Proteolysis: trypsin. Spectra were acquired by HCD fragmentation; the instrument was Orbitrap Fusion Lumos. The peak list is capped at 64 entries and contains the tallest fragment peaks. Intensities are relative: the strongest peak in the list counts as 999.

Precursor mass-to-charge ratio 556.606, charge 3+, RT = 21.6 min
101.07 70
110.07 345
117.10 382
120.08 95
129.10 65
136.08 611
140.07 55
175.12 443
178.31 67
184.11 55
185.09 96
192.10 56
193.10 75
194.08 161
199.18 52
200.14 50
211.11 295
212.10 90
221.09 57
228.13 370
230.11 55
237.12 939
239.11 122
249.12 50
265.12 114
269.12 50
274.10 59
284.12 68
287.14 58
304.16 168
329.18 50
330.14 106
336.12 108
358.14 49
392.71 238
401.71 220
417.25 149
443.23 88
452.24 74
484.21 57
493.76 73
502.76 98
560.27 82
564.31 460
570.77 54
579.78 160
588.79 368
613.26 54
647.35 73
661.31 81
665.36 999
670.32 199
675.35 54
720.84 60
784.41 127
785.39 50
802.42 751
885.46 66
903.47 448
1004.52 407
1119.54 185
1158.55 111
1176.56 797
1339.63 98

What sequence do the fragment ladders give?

Converting the precursor at m/z 556.606 (3+) to neutral mass gives 1666.796 Da.

The y series goes from the C-terminus, and its starting value is water plus a proton (19.018):
y1 175.12: +156.10 = R
y2 304.16: +129.04 = E
y3 417.25: +113.09 = L/I
y4 564.31: +147.06 = F
y5 665.36: +101.05 = T
y6 802.42: +137.06 = H
y7 903.47: +101.05 = T
y8 1004.52: +101.05 = T
y9 1119.54: +115.02 = D
y10 1176.56: +57.02 = G
y11 1339.63: +163.07 = Y
Difference between MH+ and the last y ion: 328.17 = an unresolved gap

b series, reading in from the N-terminus, initial value a proton (1.007):
b2 228.13: +227.12 = possibly A + R, or L/I + N, or Q + V (order not shown)
b3 329.18: +101.05 = T

Combined: {227.12}TYGDTTHTFLER. These steps give only the mass of each gap. Read L as L or I.

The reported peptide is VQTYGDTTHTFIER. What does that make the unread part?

227.12: VQ, 227.127 by calculation
The whole peptide comes to 1666.795 Da, against 1666.796 measured.

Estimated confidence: 99%
Annotation:
175.12	y1+ +R
304.16	y2+ +E
417.25	y3+ +I
564.31	y4+ +F
665.36	y5+ +T
802.42	y6+ +H
401.71	y6++
903.47	y7+ +T
452.24	y7++
1004.52	y8+ +T
502.76	y8++
1119.54	y9+ +D
560.27	y9++
1176.56	y10+ +G
588.79	y10++
1339.63	y11+ +Y
670.32	y11++
720.84	y12++ +T
228.13	b2+ +VQ
329.18	b3+ +T
287.14	y2-NH3+
647.35	y5-H2O+
784.41	y6-H2O+
785.39	y6-NH3+
392.71	y6-H2O++
885.46	y7-H2O+
443.23	y7-H2O++
493.76	y8-H2O++
1158.55	y10-H2O+
579.78	y10-H2O++
661.31	y11-H2O++
211.11	b2-NH3+
200.14	a2+
193.10	internal YG-CO
212.10	internal QT-H2O
221.09	internal YG
230.11	internal QT
237.12	internal TY-CO
239.11	internal TH
249.12	internal TF
265.12	internal TY
274.10	internal GDT
336.12	internal YGD
101.07	imm. Q
110.07	imm. H
120.08	imm. F
136.08	imm. Y